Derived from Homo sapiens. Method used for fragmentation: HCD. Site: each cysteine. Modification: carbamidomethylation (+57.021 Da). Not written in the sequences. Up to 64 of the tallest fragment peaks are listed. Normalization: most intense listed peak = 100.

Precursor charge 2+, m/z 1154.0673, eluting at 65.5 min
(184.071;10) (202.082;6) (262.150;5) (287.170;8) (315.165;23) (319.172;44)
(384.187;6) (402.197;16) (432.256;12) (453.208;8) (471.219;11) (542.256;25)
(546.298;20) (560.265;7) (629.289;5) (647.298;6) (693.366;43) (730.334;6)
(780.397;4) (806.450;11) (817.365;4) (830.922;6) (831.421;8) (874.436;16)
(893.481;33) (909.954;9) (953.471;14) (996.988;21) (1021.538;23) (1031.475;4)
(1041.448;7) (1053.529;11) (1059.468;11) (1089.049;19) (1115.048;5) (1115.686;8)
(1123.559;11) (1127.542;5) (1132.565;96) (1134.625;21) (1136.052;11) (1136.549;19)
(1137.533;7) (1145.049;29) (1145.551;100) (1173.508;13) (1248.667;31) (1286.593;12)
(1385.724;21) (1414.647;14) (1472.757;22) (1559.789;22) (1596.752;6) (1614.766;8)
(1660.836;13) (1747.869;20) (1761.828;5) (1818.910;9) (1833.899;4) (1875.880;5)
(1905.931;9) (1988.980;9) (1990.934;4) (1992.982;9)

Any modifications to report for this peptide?
The answer is yes: carbamylation on the N-terminus.

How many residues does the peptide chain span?
Its length is 22 residues.

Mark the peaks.
| m/z | ion |
|---|---|
| 184.07 | b2-18 |
| 202.08 | b2 |
| 262.15 | y2 |
| 287.17 | a3 |
| 315.17 | b3 |
| 319.17 | y3 |
| 384.19 | b4-18 |
| 402.20 | b4 |
| 432.26 | y4 |
| 471.22 | b5-18 |
| 542.26 | b6-18 |
| 546.30 | y5 |
| 560.27 | b6 |
| 629.29 | b7-18 |
| 647.30 | b7 |
| 693.37 | y6 |
| 730.33 | b8-18 |
| 780.40 | y14^2+ |
| 806.45 | y7 |
| 817.37 | b9-18 |
| 830.92 | y15^2+ |
| 831.42 | y15^2+ 13C |
| 874.44 | y16^2+ |
| 893.48 | y8 |
| 909.95 | y17^2+ |
| 953.47 | y18^2+ |
| 996.99 | y19^2+ |
| 1021.54 | y9 |
| 1031.48 | a11 |
| 1041.45 | b11-18 |
| 1053.53 | y20^2+ |
| 1059.47 | b11 |
| 1089.05 | y21^2+ |
| 1134.63 | y10 |
| 1145.55 | precursor-17^2+ |
| 1173.51 | b12 |
| 1248.67 | y11 |
| 1286.59 | b13 |
| 1385.72 | y12 |
| 1414.65 | b14 |
| 1472.76 | y13 |
| 1559.79 | y14 |
| 1596.75 | b16-18 |
| 1614.77 | b16 |
| 1660.84 | y15 |
| 1747.87 | y16 |
| 1761.83 | b17 |
| 1818.91 | y17 |
| 1875.88 | b18 |
| 1905.93 | y18 |
| 1992.98 | y19 |

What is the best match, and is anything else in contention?
(+43.01)-SALSSASTSSHNLQSIFNIGSR
Certainty: secure, 99%

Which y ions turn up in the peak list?
y2, y3, y4, y5, y6, y7, y8, y9, y10, y11, y12, y13, y14, y15, y16, y17, y18, y19, y20 and y21.

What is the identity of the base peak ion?
The peak at m/z 1145.551 is precursor-17^2+: the whole peptide after loss of ammonia.